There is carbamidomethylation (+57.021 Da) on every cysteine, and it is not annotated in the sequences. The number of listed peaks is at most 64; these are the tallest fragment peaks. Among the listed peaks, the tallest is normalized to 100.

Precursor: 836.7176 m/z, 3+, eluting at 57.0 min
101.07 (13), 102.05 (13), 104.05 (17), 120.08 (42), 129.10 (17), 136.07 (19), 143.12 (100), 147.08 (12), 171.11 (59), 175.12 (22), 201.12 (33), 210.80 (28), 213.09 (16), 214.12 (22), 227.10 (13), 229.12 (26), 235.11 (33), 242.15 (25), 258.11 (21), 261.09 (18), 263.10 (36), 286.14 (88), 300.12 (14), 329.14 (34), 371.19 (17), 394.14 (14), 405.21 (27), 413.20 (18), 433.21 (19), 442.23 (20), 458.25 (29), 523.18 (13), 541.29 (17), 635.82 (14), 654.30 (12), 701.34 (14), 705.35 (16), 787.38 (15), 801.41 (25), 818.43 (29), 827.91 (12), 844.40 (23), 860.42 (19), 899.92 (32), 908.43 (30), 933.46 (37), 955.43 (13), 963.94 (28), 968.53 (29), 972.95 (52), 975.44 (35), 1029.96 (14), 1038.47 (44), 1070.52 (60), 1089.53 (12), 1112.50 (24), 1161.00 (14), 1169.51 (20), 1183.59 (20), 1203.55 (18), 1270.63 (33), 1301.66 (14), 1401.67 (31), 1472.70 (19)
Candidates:
1) AVDFMEQNTAMSLHDINSEVTR | 99%
Mass error: -4.4 ppm; Cleavages seen: 16 of 21; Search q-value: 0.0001; Protein: Uncharacterized protein LOC116308747 (LOC116308747, A0A6P8J5U4); Precursor neutral mass: 2507.131 Da; Peptide ends: one end was not made by the enzyme
Ion assignments:
175.12 → y1 +R
705.35 → y6
818.43 → y7 +I
933.46 → y8 +D
1070.52 → y9 +H
1183.59 → y10 +L
1270.63 → y11 +S
635.82 → y11++
1401.67 → y12 +M
701.34 → y12++
1472.70 → y13 +A
787.38 → y14++ +T
844.40 → y15++ +N
908.43 → y16++ +Q
972.95 → y17++ +E
1038.47 → y18++ +M
1169.51 → y20++ +DF
171.11 → b2 +AV
286.14 → b3 +D
433.21 → b4 +F
801.41 → y7-NH3
899.92 → y16-NH3++
963.94 → y17-H2O++
1029.96 → y18-NH3++
1161.00 → y20-NH3++
143.12 → a2
405.21 → a4
201.12 → SL internal
229.12 → DI internal
235.11 → DF-CO internal
258.11 → EQ internal
261.09 → ME internal
263.10 → DF internal
394.14 → DFM internal
523.18 → DFME internal
101.07 → imm Q
102.05 → imm E
104.05 → imm M
120.08 → imm F

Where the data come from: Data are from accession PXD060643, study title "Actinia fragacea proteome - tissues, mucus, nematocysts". Origin (species): Actinia fragacea. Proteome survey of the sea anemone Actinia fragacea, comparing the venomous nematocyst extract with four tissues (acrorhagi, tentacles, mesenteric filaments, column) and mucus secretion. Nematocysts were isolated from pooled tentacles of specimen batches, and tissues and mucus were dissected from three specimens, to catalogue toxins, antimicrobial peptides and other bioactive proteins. Sample details: extract: SDT buffer protein extract, trypsin digest. Peptides were produced with trypsin as the protease. MS instrument: Q Exactive HF | fragmentation: HCD.